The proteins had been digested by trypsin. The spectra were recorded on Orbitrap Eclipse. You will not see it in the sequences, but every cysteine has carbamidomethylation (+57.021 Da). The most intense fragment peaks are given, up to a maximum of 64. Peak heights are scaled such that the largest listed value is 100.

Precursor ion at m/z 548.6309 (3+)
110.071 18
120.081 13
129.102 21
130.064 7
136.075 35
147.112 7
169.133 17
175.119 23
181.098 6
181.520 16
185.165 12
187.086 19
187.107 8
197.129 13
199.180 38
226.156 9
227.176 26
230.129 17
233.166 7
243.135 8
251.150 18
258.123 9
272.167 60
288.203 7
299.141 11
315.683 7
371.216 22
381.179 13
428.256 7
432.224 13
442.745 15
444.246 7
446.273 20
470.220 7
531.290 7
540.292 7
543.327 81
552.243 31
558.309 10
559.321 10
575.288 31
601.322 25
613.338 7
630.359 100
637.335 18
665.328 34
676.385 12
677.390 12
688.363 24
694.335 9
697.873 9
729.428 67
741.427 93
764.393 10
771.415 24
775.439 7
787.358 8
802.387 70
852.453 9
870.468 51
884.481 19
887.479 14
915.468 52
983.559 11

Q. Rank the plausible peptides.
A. LHPPADGGGLVSPSALR
ID confidence: probable, 90%
Close rivals: n/a

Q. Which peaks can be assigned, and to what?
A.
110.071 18 imm(H)
120.081 13 unknown
129.102 21 unknown
130.064 7 unknown
136.075 35 unknown
147.112 7 unknown
169.133 17 unknown
175.119 23 y1
181.098 6 unknown
181.520 16 unknown
185.165 12 unknown
187.086 19 unknown
187.107 8 internal VS
197.129 13 unknown
199.180 38 unknown
226.156 9 unknown
227.176 26 unknown
230.129 17 unknown
233.166 7 unknown
243.135 8 unknown
251.150 18 b2
258.123 9 unknown
272.167 60 y5 2+
288.203 7 y2
299.141 11 unknown
315.683 7 y6 2+
371.216 22 unknown
381.179 13 internal PPAD
428.256 7 unknown
432.224 13 unknown
442.745 15 unknown
444.246 7 unknown
446.273 20 y4
470.220 7 unknown
531.290 7 unknown
540.292 7 unknown
543.327 81 y5
552.243 31 unknown
558.309 10 unknown
559.321 10 unknown
575.288 31 unknown
601.322 25 unknown
613.338 7 y6-NH3
630.359 100 y6
637.335 18 unknown
665.328 34 unknown
676.385 12 unknown
677.390 12 unknown
688.363 24 unknown
694.335 9 unknown
697.873 9 unknown
729.428 67 y7
741.427 93 unknown
764.393 10 unknown
771.415 24 unknown
775.439 7 unknown
787.358 8 unknown
802.387 70 b9
852.453 9 unknown
870.468 51 unknown
884.481 19 unknown
887.479 14 a10
915.468 52 b10
983.559 11 unknown

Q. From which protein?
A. Transmembrane protein (TGME49_232120, S8GK54), residues 1402 to 1418.

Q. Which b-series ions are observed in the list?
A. b2, b9 and b10.

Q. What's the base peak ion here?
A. m/z 630.359 is assigned as y6, that is, the last 6 residues (SPSALR), charge 1+.

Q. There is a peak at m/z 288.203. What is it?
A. At m/z 288.203: y2, corresponding to the last 2 residues (LR), charge 1+.